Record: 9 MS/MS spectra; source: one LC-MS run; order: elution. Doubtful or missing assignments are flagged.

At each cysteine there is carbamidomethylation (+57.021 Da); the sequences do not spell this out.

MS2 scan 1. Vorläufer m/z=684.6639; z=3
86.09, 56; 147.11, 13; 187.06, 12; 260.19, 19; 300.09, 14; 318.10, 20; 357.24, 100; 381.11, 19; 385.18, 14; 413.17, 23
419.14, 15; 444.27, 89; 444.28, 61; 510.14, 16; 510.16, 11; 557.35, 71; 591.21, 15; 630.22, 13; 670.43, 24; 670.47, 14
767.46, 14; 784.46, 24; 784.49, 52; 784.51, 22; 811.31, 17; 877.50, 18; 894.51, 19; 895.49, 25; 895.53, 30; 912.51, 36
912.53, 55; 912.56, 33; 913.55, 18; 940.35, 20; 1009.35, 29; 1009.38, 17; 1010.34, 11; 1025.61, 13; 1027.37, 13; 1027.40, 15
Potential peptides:
- EGMLCGYESIQNLLSPLK, probability 90%
Modifications: only the fixed ones
Annotation:
86.09, 56 (?); 147.11, 13 (?); 187.06, 12 (?); 260.19, 19 (?); 300.09, 14 (?); 318.10, 20 (?); 357.24, 100 (?); 381.11, 19 (?); 385.18, 14 (?); 413.17, 23 (?)
419.14, 15 (?); 444.27, 89 (?); 444.28, 61 (y4); 510.14, 16 (?); 510.16, 11 (int CGYE); 557.35, 71 (?); 591.21, 15 (?); 630.22, 13 (?); 670.43, 24 (?); 670.47, 14 (?)
767.46, 14 (y7-NH3); 784.46, 24 (?); 784.49, 52 (y7); 784.51, 22 (?); 811.31, 17 (b7); 877.50, 18 (?); 894.51, 19 (?); 895.49, 25 (?); 895.53, 30 (y8-NH3); 912.51, 36 (?)
912.53, 55 (?); 912.56, 33 (y8); 913.55, 18 (?); 940.35, 20 (b8); 1009.35, 29 (?); 1009.38, 17 (b9-H2O); 1010.34, 11 (?); 1025.61, 13 (?); 1027.37, 13 (?); 1027.40, 15 (b9)

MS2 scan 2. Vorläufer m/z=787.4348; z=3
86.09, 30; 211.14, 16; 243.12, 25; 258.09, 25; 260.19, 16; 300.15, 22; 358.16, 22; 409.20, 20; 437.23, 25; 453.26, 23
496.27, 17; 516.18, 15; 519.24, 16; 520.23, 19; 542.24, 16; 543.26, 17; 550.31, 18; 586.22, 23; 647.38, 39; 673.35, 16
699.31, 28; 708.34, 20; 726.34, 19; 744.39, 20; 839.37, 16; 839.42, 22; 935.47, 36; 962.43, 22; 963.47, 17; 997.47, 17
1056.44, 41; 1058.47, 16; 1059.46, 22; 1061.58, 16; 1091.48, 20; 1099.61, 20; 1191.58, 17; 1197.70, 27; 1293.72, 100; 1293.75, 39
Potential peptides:
- ADIETLTIPIPPLEIQQEIVK, probability 60%
Annotation:
86.09, 30 (?); 211.14, 16 (?); 243.12, 25 (?); 258.09, 25 (?); 260.19, 16 (?); 300.15, 22 (?); 358.16, 22 (?); 409.20, 20 (?); 437.23, 25 (?); 453.26, 23 (?)
496.27, 17 (?); 516.18, 15 (?); 519.24, 16 (?); 520.23, 19 (?); 542.24, 16 (?); 543.26, 17 (?); 550.31, 18 (y9++); 586.22, 23 (?); 647.38, 39 (y11++); 673.35, 16 (?)
699.31, 28 (?); 708.34, 20 (?); 726.34, 19 (?); 744.39, 20 (?); 839.37, 16 (?); 839.42, 22 (?); 935.47, 36 (?); 962.43, 22 (?); 963.47, 17 (?); 997.47, 17 (?)
1056.44, 41 (?); 1058.47, 16 (?); 1059.46, 22 (?); 1061.58, 16 (?); 1091.48, 20 (?); 1099.61, 20 (?); 1191.58, 17 (?); 1197.70, 27 (?); 1293.72, 100 (?); 1293.75, 39 (y11)

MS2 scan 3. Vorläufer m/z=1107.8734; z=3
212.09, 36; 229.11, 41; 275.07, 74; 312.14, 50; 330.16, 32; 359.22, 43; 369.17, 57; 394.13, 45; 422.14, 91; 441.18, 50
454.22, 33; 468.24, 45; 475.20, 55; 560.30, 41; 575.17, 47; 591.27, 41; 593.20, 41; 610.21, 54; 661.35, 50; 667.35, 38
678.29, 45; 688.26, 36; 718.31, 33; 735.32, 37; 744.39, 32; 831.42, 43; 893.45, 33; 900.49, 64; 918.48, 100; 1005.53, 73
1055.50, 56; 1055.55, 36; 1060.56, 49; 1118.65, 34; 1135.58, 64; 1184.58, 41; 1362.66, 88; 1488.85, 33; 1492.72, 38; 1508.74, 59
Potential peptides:
- STCNFLESLGVEVTYLPINEHGSITADQVK, probability 60%
Annotation:
212.09, 36 (?); 229.11, 41 (?); 275.07, 74 (?); 312.14, 50 (?); 330.16, 32 (?); 359.22, 43 (?); 369.17, 57 (?); 394.13, 45 (?); 422.14, 91 (?); 441.18, 50 (?)
454.22, 33 (?); 468.24, 45 (?); 475.20, 55 (?); 560.30, 41 (y5); 575.17, 47 (?); 591.27, 41 (?); 593.20, 41 (b5-NH3); 610.21, 54 (?); 661.35, 50 (y6); 667.35, 38 (?)
678.29, 45 (?); 688.26, 36 (?); 718.31, 33 (?); 735.32, 37 (?); 744.39, 32 (?); 831.42, 43 (?); 893.45, 33 (?); 900.49, 64 (?); 918.48, 100 (y9); 1005.53, 73 (?)
1055.50, 56 (?); 1055.55, 36 (y10); 1060.56, 49 (?); 1118.65, 34 (?); 1135.58, 64 (y21++); 1184.58, 41 (y11); 1362.66, 88 (?); 1488.85, 33 (?); 1492.72, 38 (?); 1508.74, 59 (?)

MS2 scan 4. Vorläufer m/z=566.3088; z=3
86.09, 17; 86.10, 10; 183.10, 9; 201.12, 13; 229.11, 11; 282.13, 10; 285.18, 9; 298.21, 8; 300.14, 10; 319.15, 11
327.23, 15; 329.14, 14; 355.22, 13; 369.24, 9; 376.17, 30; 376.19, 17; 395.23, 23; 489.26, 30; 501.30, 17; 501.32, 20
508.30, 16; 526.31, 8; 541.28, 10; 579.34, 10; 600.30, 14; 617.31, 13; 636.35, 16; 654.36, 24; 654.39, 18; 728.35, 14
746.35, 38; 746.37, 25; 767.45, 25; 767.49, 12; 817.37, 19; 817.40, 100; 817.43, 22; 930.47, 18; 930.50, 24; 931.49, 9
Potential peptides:
- EVALLAGLIAEQLGGDK, probability 90%
Modifications: none
Annotation:
86.09, 17 (?); 86.10, 10 (?); 183.10, 9 (?); 201.12, 13 (a2); 229.11, 11 (?); 282.13, 10 (?); 285.18, 9 (?); 298.21, 8 (?); 300.14, 10 (?); 319.15, 11 (?)
327.23, 15 (?); 329.14, 14 (?); 355.22, 13 (?); 369.24, 9 (?); 376.17, 30 (?); 376.19, 17 (y4); 395.23, 23 (b4-H2O); 489.26, 30 (?); 501.30, 17 (?); 501.32, 20 (?)
508.30, 16 (?); 526.31, 8 (b5); 541.28, 10 (?); 579.34, 10 (b6-H2O); 600.30, 14 (y6-NH3); 617.31, 13 (?); 636.35, 16 (?); 654.36, 24 (?); 654.39, 18 (b7); 728.35, 14 (y7-H2O)
746.35, 38 (?); 746.37, 25 (y7); 767.45, 25 (?); 767.49, 12 (?); 817.37, 19 (?); 817.40, 100 (y8); 817.43, 22 (?); 930.47, 18 (?); 930.50, 24 (y9); 931.49, 9 (?)

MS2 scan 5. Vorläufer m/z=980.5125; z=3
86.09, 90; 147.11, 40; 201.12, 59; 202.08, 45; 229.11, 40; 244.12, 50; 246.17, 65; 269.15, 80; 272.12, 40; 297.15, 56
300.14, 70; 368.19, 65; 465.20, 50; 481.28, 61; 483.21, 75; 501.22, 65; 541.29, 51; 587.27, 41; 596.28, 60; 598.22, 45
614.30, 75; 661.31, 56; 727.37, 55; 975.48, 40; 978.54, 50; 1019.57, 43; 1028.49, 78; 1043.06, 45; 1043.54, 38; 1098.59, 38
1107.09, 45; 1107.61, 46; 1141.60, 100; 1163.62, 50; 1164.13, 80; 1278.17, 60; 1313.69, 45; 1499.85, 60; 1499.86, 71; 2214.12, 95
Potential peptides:
- GGSIADIIQEGWNVPNRIPYASELLVK, probability 90%
Modifications: none
Annotation:
86.09, 90 (immonium L/I); 147.11, 40 (?); 201.12, 59 (?); 202.08, 45 (b3); 229.11, 40 (?); 244.12, 50 (?); 246.17, 65 (?); 269.15, 80 (?); 272.12, 40 (?); 297.15, 56 (?)
300.14, 70 (?); 368.19, 65 (b5-H2O); 465.20, 50 (?); 481.28, 61 (?); 483.21, 75 (?); 501.22, 65 (b6); 541.29, 51 (?); 587.27, 41 (?); 596.28, 60 (?); 598.22, 45 (?)
614.30, 75 (b7); 661.31, 56 (int PYASEL); 727.37, 55 (?); 975.48, 40 (?); 978.54, 50 (y17++); 1019.57, 43 (y9); 1028.49, 78 (?); 1043.06, 45 (y18++); 1043.54, 38 (?); 1098.59, 38 (y19-NH3++)
1107.09, 45 (y19++); 1107.61, 46 (?); 1141.60, 100 (?); 1163.62, 50 (y20++); 1164.13, 80 (y20++ iso1); 1278.17, 60 (?); 1313.69, 45 (?); 1499.85, 60 (?); 1499.86, 71 (y13); 2214.12, 95 (?)

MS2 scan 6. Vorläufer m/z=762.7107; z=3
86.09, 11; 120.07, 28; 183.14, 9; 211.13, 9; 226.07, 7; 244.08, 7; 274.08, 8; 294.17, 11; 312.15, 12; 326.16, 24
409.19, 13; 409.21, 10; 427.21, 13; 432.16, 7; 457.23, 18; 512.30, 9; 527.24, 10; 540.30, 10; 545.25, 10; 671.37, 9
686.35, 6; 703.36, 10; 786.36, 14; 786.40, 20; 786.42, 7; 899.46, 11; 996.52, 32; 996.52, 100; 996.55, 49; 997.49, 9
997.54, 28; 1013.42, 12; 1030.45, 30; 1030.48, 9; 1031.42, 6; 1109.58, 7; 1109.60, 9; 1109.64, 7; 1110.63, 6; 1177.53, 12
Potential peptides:
- TTDNLLENEFLPLDTIYFK, probability 70%
- TTDNLLENEFLPLDTLYFK, probability 20%
The I/L forms fit the peaks equally well.
Annotation (top candidate):
86.09, 11 (?); 120.07, 28 (?); 183.14, 9 (?); 211.13, 9 (?); 226.07, 7 (?); 244.08, 7 (?); 274.08, 8 (?); 294.17, 11 (?); 312.15, 12 (?); 326.16, 24 (?)
409.19, 13 (?); 409.21, 10 (?); 427.21, 13 (?); 432.16, 7 (?); 457.23, 18 (?); 512.30, 9 (?); 527.24, 10 (b5-H2O); 540.30, 10 (int PLDTI); 545.25, 10 (b5); 671.37, 9 (y5)
686.35, 6 (?); 703.36, 10 (?); 786.36, 14 (?); 786.40, 20 (y6); 786.42, 7 (?); 899.46, 11 (?); 996.52, 32 (?); 996.52, 100 (?); 996.55, 49 (y8); 997.49, 9 (?)
997.54, 28 (?); 1013.42, 12 (?); 1030.45, 30 (?); 1030.48, 9 (b9); 1031.42, 6 (?); 1109.58, 7 (?); 1109.60, 9 (?); 1109.64, 7 (y9); 1110.63, 6 (?); 1177.53, 12 (b10)

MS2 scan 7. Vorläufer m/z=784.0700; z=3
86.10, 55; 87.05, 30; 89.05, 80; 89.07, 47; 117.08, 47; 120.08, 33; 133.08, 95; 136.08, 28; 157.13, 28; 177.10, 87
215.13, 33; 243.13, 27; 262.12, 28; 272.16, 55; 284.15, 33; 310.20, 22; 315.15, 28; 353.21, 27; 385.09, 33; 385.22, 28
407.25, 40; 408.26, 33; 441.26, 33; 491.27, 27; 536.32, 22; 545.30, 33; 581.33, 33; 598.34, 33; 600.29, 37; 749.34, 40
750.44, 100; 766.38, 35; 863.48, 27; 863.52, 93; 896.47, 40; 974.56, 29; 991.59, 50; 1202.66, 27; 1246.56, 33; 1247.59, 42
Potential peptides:
- AISLNVDTSTEDLQITLEFLK, probability 90%
Modifications: none
Annotation:
86.10, 55 (?); 87.05, 30 (?); 89.05, 80 (?); 89.07, 47 (?); 117.08, 47 (?); 120.08, 33 (immonium F); 133.08, 95 (?); 136.08, 28 (?); 157.13, 28 (?); 177.10, 87 (?)
215.13, 33 (?); 243.13, 27 (?); 262.12, 28 (?); 272.16, 55 (b3); 284.15, 33 (?); 310.20, 22 (?); 315.15, 28 (?); 353.21, 27 (?); 385.09, 33 (?); 385.22, 28 (?)
407.25, 40 (?); 408.26, 33 (?); 441.26, 33 (?); 491.27, 27 (?); 536.32, 22 (y4); 545.30, 33 (?); 581.33, 33 (b6-NH3); 598.34, 33 (?); 600.29, 37 (?); 749.34, 40 (?)
750.44, 100 (y6); 766.38, 35 (?); 863.48, 27 (?); 863.52, 93 (y7); 896.47, 40 (?); 974.56, 29 (y8-NH3); 991.59, 50 (y8); 1202.66, 27 (y10-NH3); 1246.56, 33 (b12); 1247.59, 42 (?)

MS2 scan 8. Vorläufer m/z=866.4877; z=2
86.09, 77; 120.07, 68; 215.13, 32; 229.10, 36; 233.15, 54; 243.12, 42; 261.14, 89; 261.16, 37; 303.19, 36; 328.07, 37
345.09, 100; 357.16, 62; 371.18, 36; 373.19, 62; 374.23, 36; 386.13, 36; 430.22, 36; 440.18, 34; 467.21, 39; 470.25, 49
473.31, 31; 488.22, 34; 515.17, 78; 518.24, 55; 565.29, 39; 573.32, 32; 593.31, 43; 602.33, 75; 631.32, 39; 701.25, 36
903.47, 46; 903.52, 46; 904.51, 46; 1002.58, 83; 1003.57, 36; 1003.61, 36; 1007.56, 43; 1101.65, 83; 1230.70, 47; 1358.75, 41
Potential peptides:
- IFIQEVVSTLEGLVGK, probability 90%
Modifications: none
Annotation:
86.09, 77 (?); 120.07, 68 (?); 215.13, 32 (?); 229.10, 36 (?); 233.15, 54 (?); 243.12, 42 (?); 261.14, 89 (?); 261.16, 37 (b2); 303.19, 36 (?); 328.07, 37 (?)
345.09, 100 (?); 357.16, 62 (?); 371.18, 36 (?); 373.19, 62 (?); 374.23, 36 (?); 386.13, 36 (?); 430.22, 36 (?); 440.18, 34 (?); 467.21, 39 (?); 470.25, 49 (?)
473.31, 31 (y5); 488.22, 34 (?); 515.17, 78 (?); 518.24, 55 (?); 565.29, 39 (?); 573.32, 32 (?); 593.31, 43 (?); 602.33, 75 (?); 631.32, 39 (?); 701.25, 36 (?)
903.47, 46 (?); 903.52, 46 (y9); 904.51, 46 (?); 1002.58, 83 (y10); 1003.57, 36 (?); 1003.61, 36 (?); 1007.56, 43 (?); 1101.65, 83 (y11); 1230.70, 47 (y12); 1358.75, 41 (y13)

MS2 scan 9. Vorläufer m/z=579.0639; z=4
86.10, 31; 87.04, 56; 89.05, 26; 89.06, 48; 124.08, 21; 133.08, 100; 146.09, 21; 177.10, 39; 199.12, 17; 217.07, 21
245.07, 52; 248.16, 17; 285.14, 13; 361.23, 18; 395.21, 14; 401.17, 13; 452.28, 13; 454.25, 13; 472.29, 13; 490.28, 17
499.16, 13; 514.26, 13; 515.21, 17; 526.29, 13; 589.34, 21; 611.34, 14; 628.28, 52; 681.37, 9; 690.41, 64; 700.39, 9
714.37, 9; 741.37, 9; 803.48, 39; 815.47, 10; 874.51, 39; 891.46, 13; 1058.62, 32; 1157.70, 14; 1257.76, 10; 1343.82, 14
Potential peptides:
- DEVGNIITQSVVALAITVELTK, probability 90%
Modifications: none
Annotation:
86.10, 31 (immonium L/I); 87.04, 56 (?); 89.05, 26 (?); 89.06, 48 (?); 124.08, 21 (?); 133.08, 100 (?); 146.09, 21 (?); 177.10, 39 (?); 199.12, 17 (?); 217.07, 21 (?)
245.07, 52 (b2); 248.16, 17 (y2); 285.14, 13 (?); 361.23, 18 (?); 395.21, 14 (?); 401.17, 13 (b4); 452.28, 13 (?); 454.25, 13 (?); 472.29, 13 (y4-H2O); 490.28, 17 (y4)
499.16, 13 (?); 514.26, 13 (?); 515.21, 17 (b5); 526.29, 13 (?); 589.34, 21 (y5); 611.34, 14 (?); 628.28, 52 (b6); 681.37, 9 (?); 690.41, 64 (y6); 700.39, 9 (?)
714.37, 9 (?); 741.37, 9 (b7); 803.48, 39 (y7); 815.47, 10 (?); 874.51, 39 (y8); 891.46, 13 (?); 1058.62, 32 (y10); 1157.70, 14 (y11); 1257.76, 10 (?); 1343.82, 14 (y13)

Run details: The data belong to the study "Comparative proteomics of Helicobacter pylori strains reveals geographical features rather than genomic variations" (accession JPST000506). Recorded for this sample: organism: Helicobacter pylori. Protease for the digest: trypsin.